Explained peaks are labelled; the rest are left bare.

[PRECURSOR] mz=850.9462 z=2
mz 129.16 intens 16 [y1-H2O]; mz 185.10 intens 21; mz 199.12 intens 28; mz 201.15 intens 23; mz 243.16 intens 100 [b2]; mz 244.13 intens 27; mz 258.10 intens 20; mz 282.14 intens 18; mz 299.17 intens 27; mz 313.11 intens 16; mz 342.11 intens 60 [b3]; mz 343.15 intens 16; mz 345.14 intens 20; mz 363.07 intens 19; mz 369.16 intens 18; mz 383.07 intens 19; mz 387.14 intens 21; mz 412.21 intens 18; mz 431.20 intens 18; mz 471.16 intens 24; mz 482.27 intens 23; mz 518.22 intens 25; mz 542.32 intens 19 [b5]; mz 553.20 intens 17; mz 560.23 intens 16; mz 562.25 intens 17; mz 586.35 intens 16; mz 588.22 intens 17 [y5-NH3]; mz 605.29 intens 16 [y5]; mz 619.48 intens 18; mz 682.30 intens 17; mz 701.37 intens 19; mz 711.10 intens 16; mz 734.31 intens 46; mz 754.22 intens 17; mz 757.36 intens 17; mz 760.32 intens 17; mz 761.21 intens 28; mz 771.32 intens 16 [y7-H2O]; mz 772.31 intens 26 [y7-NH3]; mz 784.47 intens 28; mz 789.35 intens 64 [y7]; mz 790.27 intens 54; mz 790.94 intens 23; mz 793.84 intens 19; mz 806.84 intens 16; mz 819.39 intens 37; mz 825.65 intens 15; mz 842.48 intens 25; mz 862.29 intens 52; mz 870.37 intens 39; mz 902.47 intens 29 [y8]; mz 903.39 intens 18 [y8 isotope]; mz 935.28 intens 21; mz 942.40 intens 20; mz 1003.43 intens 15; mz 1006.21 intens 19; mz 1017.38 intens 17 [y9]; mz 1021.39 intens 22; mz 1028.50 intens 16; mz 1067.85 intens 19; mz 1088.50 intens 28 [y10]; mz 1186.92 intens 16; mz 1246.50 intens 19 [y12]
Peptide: LEVISAADLPSNWTGK
P(correct): 99%
Modifications: none; Calculated mass: 1699.8781 Da; Error: -0.1 ppm; Bond coverage: 9 of 15; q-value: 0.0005; Protein: Glycosyl transferase, family 2 (Tery_1372, Q115Z1); Protein positions: 110-125; Organism: Trichodesmium erythraeum; Residues the ladder does not order: L1-E2, P10-S11, N12-K16

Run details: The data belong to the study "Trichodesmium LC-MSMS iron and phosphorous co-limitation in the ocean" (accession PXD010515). Sample source (organism): Trichodesmium erythraeum IMS101. Experimental condition: strain: IMS101. Protein cleavage by trypsin. Analysis was carried out on Orbitrap Fusion. Fragment masses are of low resolution, good to about 0.5 m/z.